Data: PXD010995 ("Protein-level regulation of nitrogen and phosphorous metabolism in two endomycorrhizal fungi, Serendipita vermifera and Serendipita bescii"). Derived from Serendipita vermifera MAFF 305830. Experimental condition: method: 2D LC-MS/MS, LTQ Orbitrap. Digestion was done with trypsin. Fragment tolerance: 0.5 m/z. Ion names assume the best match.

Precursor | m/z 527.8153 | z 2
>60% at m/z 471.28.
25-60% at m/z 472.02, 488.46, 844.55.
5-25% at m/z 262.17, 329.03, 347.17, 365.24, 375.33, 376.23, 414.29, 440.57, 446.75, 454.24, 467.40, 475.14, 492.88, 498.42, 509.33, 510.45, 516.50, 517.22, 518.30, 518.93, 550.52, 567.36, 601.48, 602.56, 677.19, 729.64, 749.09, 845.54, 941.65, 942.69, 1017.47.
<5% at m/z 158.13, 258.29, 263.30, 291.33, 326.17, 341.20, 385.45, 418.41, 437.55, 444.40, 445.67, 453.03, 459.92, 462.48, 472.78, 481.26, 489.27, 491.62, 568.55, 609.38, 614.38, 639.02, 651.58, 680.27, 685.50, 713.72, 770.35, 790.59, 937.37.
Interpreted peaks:
m/z 158.13: y1-NH3
m/z 262.17: y2
m/z 326.17: b3
m/z 365.24: y6++
m/z 375.33: y3
m/z 454.24: b4
m/z 471.28: y8++
m/z 488.46: y4
m/z 489.27: y4 13C
m/z 518.93: precursor-H2O++
m/z 567.36: b5
m/z 601.48: y5
m/z 602.56: y5 13C
m/z 729.64: y6
m/z 844.55: y7
m/z 845.54: y7 13C
m/z 941.65: y8
m/z 942.69: y8 13C
Peptide: IPDQLLISR
Certainty: firm
Precursor error: -2.1 ppm; Matched intensity: 49%; Backbone bonds with an ion: 7 of 8; Source protein: Adenylate kinase (ADK1, A0A0C3BBG3); Position in protein: 159-167; Protein's organism: Serendipita vermifera; Measured neutral mass: 1053.616 Da